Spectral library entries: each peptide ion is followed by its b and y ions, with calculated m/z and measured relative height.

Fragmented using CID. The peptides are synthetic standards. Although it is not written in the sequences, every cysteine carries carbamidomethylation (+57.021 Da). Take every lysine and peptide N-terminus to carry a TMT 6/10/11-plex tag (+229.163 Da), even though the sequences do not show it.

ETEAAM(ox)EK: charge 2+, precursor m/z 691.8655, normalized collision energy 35
[359.213 1] <b1>
[376.276 1] <y1>
[589.303 2] <b3>
[660.340 100] <b4>
[731.377 1] <b5>
[794.428 1] <y5>

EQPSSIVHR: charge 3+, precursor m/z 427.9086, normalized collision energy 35
[156.593 2] <y2²⁺>
[175.119 35] <y1>
[206.127 4] <y3²⁺>
[262.669 5] <y4²⁺>
[306.185 10] <y5²⁺>
[312.178 19] <y2>
[349.701 70] <y6²⁺>
[359.213 5] <b1>
[398.227 38] <y7²⁺>
[411.246 100] <y3>
[462.257 4] <y8²⁺>
[487.271 44] <b2>
[524.330 15] <y4>
[554.303 19] <b8²⁺>
[584.324 7] <b3>
[611.362 43] <y5>
[671.356 6] <b4>
[698.394 5] <y6>
[758.388 31] <b5>
[795.447 1] <y7>
[871.472 4] <b6>

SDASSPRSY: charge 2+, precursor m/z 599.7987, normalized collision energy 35
[182.081 3] <y1>
[269.113 6] <y2>
[317.202 8] <b1>
[425.214 2] <y3>
[432.229 100] <b2>
[441.701 2] <y8²⁺>
[465.746 57] <b7²⁺>
[503.266 14] <b3>
[509.262 28] <b8²⁺>
[522.267 15] <y4>
[590.298 49] <b4>
[609.299 5] <y5>
[677.330 45] <b5>
[696.331 9] <y6>
[767.368 94] <y7>
[774.383 3] <b6>
[882.395 10] <y8>
[1017.516 3] <b8>

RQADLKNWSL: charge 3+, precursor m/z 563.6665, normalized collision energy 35
[219.134 2] <y2>
[257.669 2] <b2²⁺>
[293.187 2] <b3²⁺>
[350.701 100] <b4²⁺>
[386.271 4] <b1>
[407.243 2] <b5²⁺>
[495.303 1] <y6²⁺>
[514.330 39] <b2>
[552.816 2] <y7²⁺>
[585.367 8] <b3>
[642.893 26] <b7²⁺>
[700.394 11] <b4>
[735.933 12] <b8²⁺>
[779.449 6] <b9²⁺>
[813.478 2] <b5>
[876.514 5] <y5>
[989.598 26] <y6>

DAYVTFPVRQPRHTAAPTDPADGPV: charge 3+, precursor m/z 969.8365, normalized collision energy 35
[555.277 16] <y6>
[639.856 2] <b9²⁺>
[703.885 2] <b10²⁺>
[752.411 4] <b11²⁺>
[779.414 18] <b5>
[898.992 4] <b13²⁺>
[1020.552 2] <b16²⁺>
[1177.116 100] <b19²⁺>
[1318.675 2] <b22²⁺>

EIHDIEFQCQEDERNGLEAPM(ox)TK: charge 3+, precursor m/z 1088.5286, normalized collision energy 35
[359.213 25] <b1>
[376.276 12] <y1>
[472.297 25] <b2>
[609.356 25] <b3>
[681.374 12] <y10²⁺>
[721.412 25] <y4>
[724.383 100] <b4>
[745.895 88] <y11²⁺>
[792.449 25] <y5>
[837.467 25] <b5>
[966.509 38] <b6>
[1115.505 12] <b16²⁺>
[1149.538 25] <y17²⁺>
[1172.047 12] <b17²⁺>
[1205.640 12] <y9>
[1236.569 75] <b18²⁺>
[1270.602 62] <y19²⁺>
[1272.087 62] <b19²⁺>
[1396.645 25] <y21²⁺>
[1773.795 38] <b12>

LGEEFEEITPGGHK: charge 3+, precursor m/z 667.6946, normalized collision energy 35
[257.171 7] <y2²⁺>
[285.682 6] <y3²⁺>
[314.192 8] <y4²⁺>
[343.254 3] <b1>
[362.719 76] <y5²⁺>
[376.276 32] <y1>
[413.243 21] <y6²⁺>
[469.785 7] <y7²⁺>
[513.335 15] <y2>
[529.318 6] <b3>
[534.306 6] <y8²⁺>
[570.356 11] <y3>
[598.827 4] <y9²⁺>
[627.378 19] <y4>
[658.361 36] <b4>
[672.361 1] <y10²⁺>
[724.430 100] <y5>
[736.883 5] <y11²⁺>
[801.404 2] <y12²⁺>
[805.429 18] <b5>
[813.404 4] <b13²⁺>
[825.478 17] <y6>
[829.915 5] <y13²⁺>
[934.472 17] <b6>
[938.562 2] <y7>
[1063.515 37] <b7>
[1176.599 15] <b8>
[1277.646 20] <b9>
[1488.742 1] <b12>

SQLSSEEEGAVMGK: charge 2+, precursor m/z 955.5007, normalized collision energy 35
[317.202 11] <b1>
[376.276 74] <y1>
[433.297 47] <y2>
[445.261 37] <b2>
[558.345 39] <b3>
[564.338 66] <y3>
[645.377 32] <b4>
[663.406 37] <y4>
[676.832 3] <y11²⁺>
[732.409 16] <b5>
[733.374 3] <y12²⁺>
[734.443 24] <y5>
[791.465 100] <y6>
[861.452 42] <b6>
[920.507 66] <y7>
[990.494 45] <b7>
[1049.550 42] <y8>
[1119.537 58] <b8>
[1176.558 21] <b9>
[1178.592 21] <y9>
[1247.595 53] <b10>
[1265.625 34] <y10>
[1346.664 61] <b11>
[1352.656 61] <y11>
[1465.741 21] <y12>
[1477.704 42] <b12>
[1534.726 68] <b13>
[1593.799 8] <y13>

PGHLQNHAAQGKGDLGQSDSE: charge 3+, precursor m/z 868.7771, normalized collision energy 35
[381.727 2] <b5²⁺>
[384.244 2] <b2>
[437.151 1] <y4>
[438.748 2] <b6²⁺>
[507.278 24] <b7²⁺>
[521.303 6] <b3>
[542.796 20] <b8²⁺>
[565.210 2] <y5>
[578.315 18] <b9²⁺>
[622.231 6] <y6>
[634.387 12] <b4>
[642.344 15] <b10²⁺>
[670.855 4] <b11²⁺>
[725.355 2] <y12²⁺>
[735.316 25] <y7>
[760.873 8] <y13²⁺>
[762.446 12] <b5>
[796.392 5] <y14²⁺>
[849.484 27] <b12²⁺>
[850.342 14] <y8>
[876.489 12] <b6>
[877.994 4] <b13²⁺>
[907.364 5] <y9>
[921.943 4] <y16²⁺>
[935.508 100] <b14²⁺>
[985.972 1] <y17²⁺>
[992.050 21] <b15²⁺>
[1013.548 8] <b7>
[1020.561 8] <b16²⁺>
[1042.514 7] <y18²⁺>
[1084.585 10] <b8>
[1111.043 2] <y19²⁺>
[1155.622 4] <b9>
[1264.622 1] <y10>
[1283.681 2] <b10>
[1321.643 13] <y11>
[1449.702 4] <y12>
[1520.739 11] <y13>
[1591.776 7] <y14>

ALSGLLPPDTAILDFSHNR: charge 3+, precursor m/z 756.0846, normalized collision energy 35
[289.162 2] <y2>
[301.207 2] <b1>
[330.664 2] <y5²⁺>
[414.291 1] <b2>
[426.221 3] <y3>
[444.720 4] <y7²⁺>
[501.323 4] <b3>
[513.253 6] <y4>
[536.780 2] <y9²⁺>
[558.345 5] <b4>
[587.304 4] <y10²⁺>
[644.818 2] <y11²⁺>
[660.321 11] <y5>
[671.429 23] <b5>
[693.344 2] <y12²⁺>
[741.870 100] <y13²⁺>
[775.348 12] <y6>
[784.513 84] <b6>
[798.412 3] <y14²⁺>
[888.432 13] <y7>
[926.981 1] <y17²⁺>
[983.523 1] <y18²⁺>
[989.546 3] <b17²⁺>
[1001.516 7] <y8>
[1046.568 3] <b18²⁺>
[1072.553 3] <y9>
[1093.646 2] <b9>
[1173.601 2] <y10>
[1265.730 2] <b11>
[1378.814 1] <b12>
[1385.681 6] <y12>
[1482.734 3] <y13>

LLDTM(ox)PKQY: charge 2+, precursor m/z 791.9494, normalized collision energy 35
[343.254 11] <b1>
[456.338 11] <b2>
[571.365 100] <b3>
[672.413 11] <b4>
[701.412 33] <b8²⁺>
[764.450 44] <y4>
[819.448 11] <b5>
[1012.534 44] <y6>